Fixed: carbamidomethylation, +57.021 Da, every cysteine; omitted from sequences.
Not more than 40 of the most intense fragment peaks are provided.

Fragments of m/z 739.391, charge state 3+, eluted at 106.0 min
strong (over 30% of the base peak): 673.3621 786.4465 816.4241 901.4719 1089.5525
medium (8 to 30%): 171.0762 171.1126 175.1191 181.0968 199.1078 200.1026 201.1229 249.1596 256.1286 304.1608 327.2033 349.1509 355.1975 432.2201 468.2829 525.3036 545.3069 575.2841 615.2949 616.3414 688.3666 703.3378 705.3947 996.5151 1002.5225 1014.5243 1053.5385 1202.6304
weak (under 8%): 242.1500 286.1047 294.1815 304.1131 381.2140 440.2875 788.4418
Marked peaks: 175.1191 is y1 +R, 304.1608 is y2 +E, 432.2201 is y3 +Q, 545.3069 is y4 +L, 616.3414 is y5 +A, 673.3621 is y6 +G, 786.4465 is y7 +L, 901.4719 is y8 +D, 1002.5225 is y9 +T, 1089.5525 is y10 +S, 1202.6304 is y11 +L, 468.2829 is b5, 525.3036 is b6 +G, 688.3666 is b7 +Y, 816.4241 is b8 +Q, 1014.5243 is b10 +PT, 996.5151 is b10-18, 440.2875 is a5, 171.1126 is int. AV, 181.0968 is int. PT-18, 199.1078 is int. PT, 201.1229 is int. LS, 242.1500 is int. LQ, 256.1286 is int. PSA, 286.1047 is int. STD-18, 304.1131 is int. STD, 349.1509 is int. GYQ, 355.1975 is int. PSAV, 575.2841 is int. PSAVGY, 615.2949 is int. PTLSTD
Match: IPSAVGYQPTLSTDLGALQER
How sure: almost certain
Modified residues: none
Elemental formula: C97H158N26O33
Monoisotopic mass: 2215.1485 Da
Explained intensity: 84%
Bonds covered: 15 of 20

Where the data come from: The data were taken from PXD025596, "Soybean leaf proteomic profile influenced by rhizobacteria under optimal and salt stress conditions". The sample was sourced from Glycine max. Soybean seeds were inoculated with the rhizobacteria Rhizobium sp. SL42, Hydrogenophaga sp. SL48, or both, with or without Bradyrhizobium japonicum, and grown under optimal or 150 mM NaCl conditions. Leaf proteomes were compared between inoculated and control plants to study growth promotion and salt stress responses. Sample details: material: leaf; setting: growth chamber, vermiculite; time: 28 days after planting. The enzyme used for digestion was trypsin. The data come from Q Exactive HF.